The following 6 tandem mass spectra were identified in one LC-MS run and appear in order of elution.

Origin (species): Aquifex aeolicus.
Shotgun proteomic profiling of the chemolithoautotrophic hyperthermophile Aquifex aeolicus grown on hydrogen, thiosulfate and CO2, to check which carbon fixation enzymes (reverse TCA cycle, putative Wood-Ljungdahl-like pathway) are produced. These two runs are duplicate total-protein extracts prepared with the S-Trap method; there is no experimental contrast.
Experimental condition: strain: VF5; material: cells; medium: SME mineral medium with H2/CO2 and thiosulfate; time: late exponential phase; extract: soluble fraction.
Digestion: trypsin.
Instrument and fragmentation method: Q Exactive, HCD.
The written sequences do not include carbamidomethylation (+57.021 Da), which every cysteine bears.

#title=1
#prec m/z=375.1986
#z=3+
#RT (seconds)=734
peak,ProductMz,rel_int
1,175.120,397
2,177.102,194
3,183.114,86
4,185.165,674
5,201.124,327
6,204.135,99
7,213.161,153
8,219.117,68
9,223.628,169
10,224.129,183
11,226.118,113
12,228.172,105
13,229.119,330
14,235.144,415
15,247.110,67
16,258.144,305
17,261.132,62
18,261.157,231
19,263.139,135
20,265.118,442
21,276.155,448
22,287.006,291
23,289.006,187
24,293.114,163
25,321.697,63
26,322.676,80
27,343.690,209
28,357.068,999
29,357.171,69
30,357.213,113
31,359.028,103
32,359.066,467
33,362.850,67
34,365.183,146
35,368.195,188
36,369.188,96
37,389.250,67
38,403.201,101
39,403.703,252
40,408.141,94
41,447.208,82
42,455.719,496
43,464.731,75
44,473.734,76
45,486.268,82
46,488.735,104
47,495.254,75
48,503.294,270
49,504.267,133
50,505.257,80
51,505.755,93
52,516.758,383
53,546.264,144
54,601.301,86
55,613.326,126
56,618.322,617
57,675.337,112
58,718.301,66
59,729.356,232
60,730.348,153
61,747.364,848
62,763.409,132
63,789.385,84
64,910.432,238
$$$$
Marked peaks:
- y2 +GK, 204.14
- y3 +G, 261.16
- y4 +K, 389.25
- y5 +N, 503.29
- y6 +D, 618.32
- y7 +E, 747.36
- y8 +Y, 910.43
- y8^2, 455.72
- b2 +IV, 213.16
- b9^2, 488.74
- y5-NH3, 486.27
- y6-NH3, 601.30
- y7-H2O, 729.36
- y7-NH3, 730.35
- y7-H2O^2, 365.18
- y8-NH3^2, 447.21
- a2, 185.17
- precursor-NH3^3, 369.19
- internal-YED, 408.14
Putative peptide: IVYEDNKGGK as its M+1 isotope
Posterior probability: 99%
Not ruled out: none

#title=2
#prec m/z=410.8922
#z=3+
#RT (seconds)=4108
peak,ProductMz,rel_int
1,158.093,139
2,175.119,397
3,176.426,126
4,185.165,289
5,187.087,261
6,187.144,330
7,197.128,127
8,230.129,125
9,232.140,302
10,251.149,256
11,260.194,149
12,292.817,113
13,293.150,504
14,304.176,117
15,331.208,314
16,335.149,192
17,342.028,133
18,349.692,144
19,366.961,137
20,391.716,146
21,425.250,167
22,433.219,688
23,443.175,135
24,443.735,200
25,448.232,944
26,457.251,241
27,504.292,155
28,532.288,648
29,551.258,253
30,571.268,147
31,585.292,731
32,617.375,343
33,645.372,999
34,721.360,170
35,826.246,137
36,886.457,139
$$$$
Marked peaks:
- y1 +R, 175.12
- y2 +C, 335.15
- y3 +L, 448.23
- y4 +H, 585.29
- y4^2, 293.15
- y5^2 +L, 349.69
- b2 +RF, 304.18
- b3 +E, 433.22
- b4 +V, 532.29
- b5 +L, 645.37
- b6^2 +H, 391.72
- y1-NH3, 158.09
- a4, 504.29
- a5, 617.38
- internal-LH, 251.15
Putative peptide: RFEVLHLCR as its M+1 isotope
Posterior probability: 99%
Not ruled out: none

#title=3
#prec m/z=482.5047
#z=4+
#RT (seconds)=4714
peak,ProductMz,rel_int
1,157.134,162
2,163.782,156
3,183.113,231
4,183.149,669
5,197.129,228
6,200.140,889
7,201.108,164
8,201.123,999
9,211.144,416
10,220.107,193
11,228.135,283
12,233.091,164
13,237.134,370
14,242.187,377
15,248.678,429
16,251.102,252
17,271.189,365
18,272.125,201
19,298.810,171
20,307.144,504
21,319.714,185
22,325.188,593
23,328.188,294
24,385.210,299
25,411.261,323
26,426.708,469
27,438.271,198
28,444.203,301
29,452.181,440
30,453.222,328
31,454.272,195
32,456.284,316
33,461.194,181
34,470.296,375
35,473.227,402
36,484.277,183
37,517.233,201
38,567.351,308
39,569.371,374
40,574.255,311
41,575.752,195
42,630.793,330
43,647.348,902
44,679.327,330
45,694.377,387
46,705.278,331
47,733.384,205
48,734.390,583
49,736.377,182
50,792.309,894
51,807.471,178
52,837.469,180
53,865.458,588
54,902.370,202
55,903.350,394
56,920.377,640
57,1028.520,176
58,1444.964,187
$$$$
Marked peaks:
- y2 +CK, 307.14
- y3 +H, 444.20
- y5 +CT, 705.28
- y6 +S, 792.31
- y7 +Q, 920.38
- y8^2 +I, 517.23
- y9^2 +N, 574.26
- y10^2 +L, 630.79
- y11^2 +P, 679.33
- y11^3, 453.22
- b2 +LK, 242.19
- b4 +DL, 470.30
- b5 +V, 569.37
- y7-H2O, 902.37
- y7-NH3, 903.35
- y7-NH3^2, 452.18
- b8-H2O^2, 438.27
- b13-NH3^2, 733.38
- internal-PLN, 325.19
- internal-DLV, 328.19
- internal-KDLV, 456.28
Putative peptide: LKDLVPLNIQSCTHCK as its M+1 isotope
Posterior probability: 99%
Not ruled out: none

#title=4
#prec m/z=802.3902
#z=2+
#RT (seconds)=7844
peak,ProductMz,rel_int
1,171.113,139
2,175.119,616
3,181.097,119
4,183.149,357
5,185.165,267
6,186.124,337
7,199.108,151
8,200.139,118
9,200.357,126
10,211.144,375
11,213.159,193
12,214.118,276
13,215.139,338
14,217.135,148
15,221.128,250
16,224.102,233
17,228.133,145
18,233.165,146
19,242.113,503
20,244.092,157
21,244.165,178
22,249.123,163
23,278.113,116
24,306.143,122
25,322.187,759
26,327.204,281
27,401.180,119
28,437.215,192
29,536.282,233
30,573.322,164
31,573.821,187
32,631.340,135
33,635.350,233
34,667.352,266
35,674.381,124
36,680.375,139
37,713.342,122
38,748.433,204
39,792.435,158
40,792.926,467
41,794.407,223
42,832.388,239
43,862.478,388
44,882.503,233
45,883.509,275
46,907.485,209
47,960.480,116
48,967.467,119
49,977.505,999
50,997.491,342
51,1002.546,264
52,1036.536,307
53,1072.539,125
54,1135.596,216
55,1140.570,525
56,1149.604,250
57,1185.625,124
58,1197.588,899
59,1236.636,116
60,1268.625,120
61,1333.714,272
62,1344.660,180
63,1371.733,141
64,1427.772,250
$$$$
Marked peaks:
- y1 +R, 175.12
- y2 +F, 322.19
- y3 +D, 437.22
- y4 +V, 536.28
- y5 +V, 635.35
- y6 +L, 748.43
- y7 +N, 862.48
- y8 +N[Deamidated], 977.51
- y9 +Y, 1140.57
- y10 +G, 1197.59
- y11 +F, 1344.66
- y8-NH3, 960.48
- b3-H2O, 242.11
- internal-TFG, 306.14
- internal-NLV, 327.20
Putative peptide: GTTFGYN[Deamidated]NLVVDFR
Posterior probability: 98%
Not ruled out: none

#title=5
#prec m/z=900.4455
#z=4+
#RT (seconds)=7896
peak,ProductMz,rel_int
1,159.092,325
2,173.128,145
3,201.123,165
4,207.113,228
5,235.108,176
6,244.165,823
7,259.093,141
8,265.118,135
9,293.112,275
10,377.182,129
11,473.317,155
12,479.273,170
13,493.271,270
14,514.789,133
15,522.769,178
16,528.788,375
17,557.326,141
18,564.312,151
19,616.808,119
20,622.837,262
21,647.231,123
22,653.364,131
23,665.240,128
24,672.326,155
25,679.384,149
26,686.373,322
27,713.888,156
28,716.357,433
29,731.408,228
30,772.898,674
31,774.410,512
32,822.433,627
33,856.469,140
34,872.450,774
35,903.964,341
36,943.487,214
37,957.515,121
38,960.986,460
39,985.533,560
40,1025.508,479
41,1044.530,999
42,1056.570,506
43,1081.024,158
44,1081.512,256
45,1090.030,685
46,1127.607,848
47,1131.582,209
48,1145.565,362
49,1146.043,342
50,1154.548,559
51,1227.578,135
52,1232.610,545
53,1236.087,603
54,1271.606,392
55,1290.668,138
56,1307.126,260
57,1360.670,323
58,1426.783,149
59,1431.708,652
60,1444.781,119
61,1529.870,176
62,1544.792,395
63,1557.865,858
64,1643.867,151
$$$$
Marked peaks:
- y4, 473.32
- y6 +EE, 731.41
- y9 +PTD, 1044.53
- y9^2, 522.77
- y11 +ST, 1232.61
- y11^2, 616.81
- y12 +Q, 1360.67
- y13 +A, 1431.71
- y13^2, 716.36
- y14 +I, 1544.79
- y14^2, 772.90
- y15 +V, 1643.87
- y15^2, 822.43
- y16^2 +Y, 903.96
- y17^2 +N, 960.99
- y18^2 +E, 1025.51
- y19^2 +E, 1090.03
- y20^2 +E, 1154.55
- y21^2 +Y, 1236.09
- y22^2 +A, 1271.61
- y23^2 +A, 1307.13
- b2 +VT, 201.12
- b5 +DKI, 557.33
- b6 +E, 686.37
- b7 +W, 872.45
- b8 +L, 985.53
- b8^2, 493.27
- b9 +A, 1056.57
- b9^2, 528.79
- b10 +A, 1127.61
- b10^2, 564.31
- b11 +Y, 1290.67
- y12-NH3^2, 672.33
- y19-H2O^2, 1081.02
- y19-NH3^2, 1081.51
- y20-NH3^2, 1146.04
- y21-NH3^2, 1227.58
- a2, 173.13
- internal-AY-CO, 207.11
- internal-AY, 235.11
- internal-EE, 259.09
- internal-YE-CO, 265.12
- internal-YE, 293.11
- internal-NYV, 377.18
- W immonium, 159.09
Putative peptide: VTDKIEWLAAYEEENYVIAQSTPTDEEGRLK as its M+1 isotope
Posterior probability: 99%
Not ruled out: none

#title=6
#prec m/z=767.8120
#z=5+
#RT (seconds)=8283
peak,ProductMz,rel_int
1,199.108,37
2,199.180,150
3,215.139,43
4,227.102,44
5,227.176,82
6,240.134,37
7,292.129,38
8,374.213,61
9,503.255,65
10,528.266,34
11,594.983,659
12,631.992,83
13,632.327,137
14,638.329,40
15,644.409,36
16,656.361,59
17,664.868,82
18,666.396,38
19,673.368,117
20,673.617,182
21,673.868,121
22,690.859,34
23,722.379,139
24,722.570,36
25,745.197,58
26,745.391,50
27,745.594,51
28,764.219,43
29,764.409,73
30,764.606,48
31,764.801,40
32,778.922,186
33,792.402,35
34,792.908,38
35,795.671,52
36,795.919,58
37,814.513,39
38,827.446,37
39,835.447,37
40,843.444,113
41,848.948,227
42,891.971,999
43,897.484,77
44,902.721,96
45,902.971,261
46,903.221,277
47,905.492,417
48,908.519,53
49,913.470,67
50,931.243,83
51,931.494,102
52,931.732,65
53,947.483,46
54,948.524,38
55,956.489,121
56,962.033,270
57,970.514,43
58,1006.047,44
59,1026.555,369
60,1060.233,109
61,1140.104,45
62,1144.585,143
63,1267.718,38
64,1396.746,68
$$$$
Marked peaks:
- y4, 374.21
- y5 +E, 503.26
- y12^2, 664.87
- y13^2 +D, 722.38
- y14^2 +L, 778.92
- y15^2 +E, 843.44
- y16^2 +P, 891.97
- y16^3, 594.98
- y17^2 +E, 956.49
- y24^3, 897.48
- y28^3, 1060.23
- b2 +IL, 227.18
- b5 +GDE, 528.27
- b6 +K, 656.36
- b10, 1144.59
- b15^2, 848.95
- b16^2 +L, 905.49
- b17^2 +L, 962.03
- b18^2 +E, 1026.56
- y17-H2O^2, 947.48
- b12-NH3, 1396.75
- a2, 199.18
- internal-EP-CO, 199.11
- internal-EP, 227.10
Putative peptide: ILGDEKPIYDIRPADLLEPELDKIRDEAIEAGAR as its M+1 isotope
Posterior probability: 90%
Not ruled out: none